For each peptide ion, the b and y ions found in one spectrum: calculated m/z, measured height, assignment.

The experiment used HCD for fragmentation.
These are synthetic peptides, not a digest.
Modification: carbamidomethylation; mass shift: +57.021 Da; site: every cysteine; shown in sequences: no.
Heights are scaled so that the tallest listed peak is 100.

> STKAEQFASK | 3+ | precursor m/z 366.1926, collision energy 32
147.113	82	y1
189.087	16	b2
226.629	3	y4(2+)
234.145	100	y2
259.134	4	b5(2+)
305.182	73	y3
317.182	5	b3
388.219	19	b4
452.250	35	y4
454.745	7	y8(2+)
505.269	3	y9(2+)
517.262	15	b5
580.309	4	y5
645.320	7	b6
709.352	7	y6
780.389	28	y7

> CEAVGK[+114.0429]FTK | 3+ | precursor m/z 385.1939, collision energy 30
147.113	48	y1
198.118	1	y3(2+)
248.160	48	y2
290.081	66	b2
319.187	27	y4(2+)
347.698	2	y5(2+)
361.118	100	b3
395.229	72	y3
397.232	3	y6(2+)
460.186	22	b4
517.208	6	b5
637.367	62	y4
694.388	25	y5
793.457	2	y6

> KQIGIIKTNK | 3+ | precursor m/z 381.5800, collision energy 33
147.113	36	y1
245.653	7	y4(2+)
257.161	11	b2
261.156	40	y2
302.195	9	y5(2+)
362.203	100	y3
370.245	13	b3
387.248	13	y7(2+)
427.266	42	b4
443.790	7	y8(2+)
490.298	82	y4
498.814	13	b9(2+)
507.819	2	y9(2+)
540.350	44	b5
603.382	42	y5
653.434	7	b6
716.466	4	y6
773.488	33	y7
886.572	2	y8

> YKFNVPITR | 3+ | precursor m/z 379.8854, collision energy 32
175.119	24	y1
243.655	22	y4(2+)
276.167	24	y2
292.166	7	b2
389.251	36	y3
439.234	5	b3
486.303	100	y4
553.277	8	b4
652.345	2	b5

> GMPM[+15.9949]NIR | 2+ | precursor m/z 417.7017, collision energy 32
175.119	11	y1
189.069	7	b2
288.203	3	y2
323.671	100	y5(2+)
402.246	28	y3
549.281	31	y4
646.334	47	y5

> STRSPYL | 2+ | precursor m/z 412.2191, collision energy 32
132.102	76	y1
189.087	6	b2
216.614	10	b4(2+)
265.140	48	b5(2+)
295.165	4	y2
345.188	27	b3
392.218	2	y3
432.220	72	b4
529.273	5	b5
635.351	18	y5
692.336	100	b6
736.399	6	y6

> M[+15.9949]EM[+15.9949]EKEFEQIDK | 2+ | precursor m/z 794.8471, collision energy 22
147.113	60	y1
262.140	100	y2
277.085	20	b2
375.224	42	y3
424.121	15	b3
503.282	66	y4
553.163	34	b4
607.739	42	b9(2+)
632.325	19	y5
656.808	64	y10(2+)
664.281	17	b10(2+)
681.258	16	b5
721.329	8	y11(2+)
721.794	72	b11(2+)
779.393	42	y6
810.301	26	b6
908.436	38	y7
957.369	10	b7
1036.531	37	y8
1086.412	40	b8
1165.573	18	y9
1214.470	24	b9
1312.609	10	y10
1327.554	42	b10
1442.581	45	b11

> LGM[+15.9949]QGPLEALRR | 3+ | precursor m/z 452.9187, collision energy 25
171.113	7	b2
175.119	2	y1
258.174	2	y4(2+)
318.148	5	b3
427.764	8	y7(2+)
446.207	2	b4
456.275	44	y8(2+)
520.304	42	y9(2+)
593.822	31	y10(2+)
622.332	100	y11(2+)

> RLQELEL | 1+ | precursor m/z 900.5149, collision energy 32
270.192	15	b2
398.251	14	b3
527.294	81	b4
640.378	25	b5
769.420	100	b6

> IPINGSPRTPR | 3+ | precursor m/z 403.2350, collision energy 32
175.119	11	y1
211.144	10	b2
272.172	2	y2
313.690	2	y5(2+)
373.219	2	y3
385.717	8	y7(2+)
442.738	97	y8(2+)
499.281	100	y9(2+)
529.320	2	y4
547.807	100	y10(2+)
626.373	1	y5
770.427	1	y7
884.470	2	y8

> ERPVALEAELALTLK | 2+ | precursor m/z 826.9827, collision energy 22
147.113	23	y1
260.197	19	y2
286.151	29	b2
361.245	18	y3
554.803	13	b10(2+)
590.322	43	b11(2+)
697.388	40	b13(2+)
753.930	12	b14(2+)
762.461	100	y14(2+)
1179.637	15	b11
1292.721	21	b12
1367.814	36	y13
1393.769	16	b13
1506.853	28	b14

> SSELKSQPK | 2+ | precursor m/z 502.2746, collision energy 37
147.113	61	y1
175.071	33	b2
244.166	100	y2
294.179	3	y5(2+)
304.114	36	b3
350.721	13	y6(2+)
415.243	9	y7(2+)
417.198	10	b4
458.759	29	y8(2+)
459.256	62	y4
587.351	64	y5
632.325	14	b6
700.435	45	y6
760.384	7	b7
829.478	25	y7
916.510	4	y8

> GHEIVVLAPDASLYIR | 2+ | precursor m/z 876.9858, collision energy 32
175.119	26	y1
195.088	48	b2
324.130	100	b3
437.214	42	b4
536.283	39	b5
635.351	25	b6
722.420	30	y6
748.435	14	b7
819.472	7	b8
934.499	58	y8
1005.536	51	y9
1118.620	49	y10
1217.689	47	y11
1316.757	33	y12
1429.841	14	y13
1558.884	9	y14

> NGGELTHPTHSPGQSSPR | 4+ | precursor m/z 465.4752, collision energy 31
172.072	15	b2
175.119	36	y1
272.172	36	y2
359.204	23	y3
364.688	100	y7(2+)
408.204	24	y8(2+)
429.878	28	y12(3+)
446.236	92	y4
463.560	34	y13(3+)
501.255	35	y14(3+)
527.257	17	y10(2+)
544.269	20	y15(3+)
563.276	9	y16(3+)
574.294	32	y5
575.784	96	y11(2+)
582.284	21	y17(3+)
631.316	47	y6
644.313	16	y12(2+)
728.369	76	y7
751.379	14	y14(2+)
815.401	30	y8